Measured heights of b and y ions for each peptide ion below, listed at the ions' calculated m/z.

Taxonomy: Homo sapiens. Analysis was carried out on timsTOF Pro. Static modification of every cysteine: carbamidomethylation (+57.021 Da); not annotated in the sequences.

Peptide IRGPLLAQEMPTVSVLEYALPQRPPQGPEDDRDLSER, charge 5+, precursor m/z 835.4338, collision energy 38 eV
1109.614	287 "b10+"
978.573	999 "b9+"
849.531	425 "b8+"
721.472	356 "b7+"
650.435	400 "b6+"
616.281	406 "y10++"
555.310	543 "b10++"
537.351	319 "b5+"
504.278	362 "y4+"
489.790	631 "b9++"
445.720	481 "y7++"

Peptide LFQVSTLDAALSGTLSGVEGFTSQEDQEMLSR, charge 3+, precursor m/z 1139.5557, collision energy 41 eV
1656.717	67 "y14+"
1604.853	58 "b16+"
1527.674	282 "y13+"
1517.821	300 "b15+"
1514.724	149 "y29++"
1465.190	204 "y28++"
1421.674	114 "y27++"
1404.737	32 "b14+"
1371.150	227 "y26++"
1323.584	347 "y11+"
1314.608	239 "y25++"
1303.689	73 "b13+"
1257.095	248 "y24++"
1246.668	184 "b12+"
1222.537	364 "y10+"
1221.576	242 "y23++"
1186.058	221 "y22++"
1159.636	469 "b11+"
1135.505	207 "y9+"
1129.516	347 "y21++"
1086.000	297 "y20++"
1057.489	338 "y19++"
1046.552	582 "b10+"
1007.446	612 "y8+"
1006.965	344 "y18++"
975.515	574 "b9+"
950.423	460 "y17++"
906.907	323 "y16++"
904.477	999 "b8+"
878.404	463 "y7+"
878.396	434 "y15++"
828.862	417 "y14++"
789.451	376 "b7+"
764.341	189 "y13++"
763.377	536 "y6+"
735.830	498 "y12++"
676.366	294 "b6+"
662.296	810 "y11++"
635.318	428 "y5+"
611.772	192 "y10++"
575.319	248 "b5+"
568.256	236 "y9++"
506.276	396 "y4+"
488.287	696 "b4+"
389.218	297 "b3+"
375.235	504 "y3+"
262.151	600 "y2+"

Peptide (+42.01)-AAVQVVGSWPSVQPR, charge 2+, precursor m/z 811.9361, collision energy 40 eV
1339.712	452 "y12+"
1211.653	262 "y11+"
1112.585	649 "y10+"
1013.516	999 "y9+"
956.495	343 "y8+"
869.463	467 "y7+"
683.383	314 "y6+"
667.377	394 "b7+"
610.356	489 "b6+"
586.331	328 "y5+"
511.287	824 "b5+"
412.219	496 "b4+"
400.230	656 "y3+"
284.160	853 "b3+"
272.172	539 "y2+"